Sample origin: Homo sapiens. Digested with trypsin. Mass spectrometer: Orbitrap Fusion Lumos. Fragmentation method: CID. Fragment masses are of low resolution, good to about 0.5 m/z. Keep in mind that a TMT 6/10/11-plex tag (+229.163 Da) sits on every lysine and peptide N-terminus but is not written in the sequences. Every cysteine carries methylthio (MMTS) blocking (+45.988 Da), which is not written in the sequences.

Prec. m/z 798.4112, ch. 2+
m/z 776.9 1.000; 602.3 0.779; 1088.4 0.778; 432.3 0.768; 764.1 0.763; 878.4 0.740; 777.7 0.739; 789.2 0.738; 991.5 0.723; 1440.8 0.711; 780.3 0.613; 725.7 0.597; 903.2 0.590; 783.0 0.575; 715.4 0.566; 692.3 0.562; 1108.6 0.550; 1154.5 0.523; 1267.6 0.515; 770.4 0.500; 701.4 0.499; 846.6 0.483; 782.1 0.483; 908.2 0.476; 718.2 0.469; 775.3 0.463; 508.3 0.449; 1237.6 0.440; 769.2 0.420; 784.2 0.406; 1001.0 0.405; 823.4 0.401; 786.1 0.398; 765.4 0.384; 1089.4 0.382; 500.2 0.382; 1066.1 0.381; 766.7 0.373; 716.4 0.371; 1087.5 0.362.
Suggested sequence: EEQCILYLGPR
ID confidence: 0.99
PTMs: only the fixed ones
Mass error: +1.8 ppm
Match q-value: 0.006
Taxon: Homo sapiens
Marked peaks: [(878.4, "b5"), (789.2, "parent-H2O^2+"), (991.5, "b6"), (1108.6, "y9"), (1154.5, "b7"), (1267.6, "b8"), (1237.6, "y10"), (765.4, "b4")]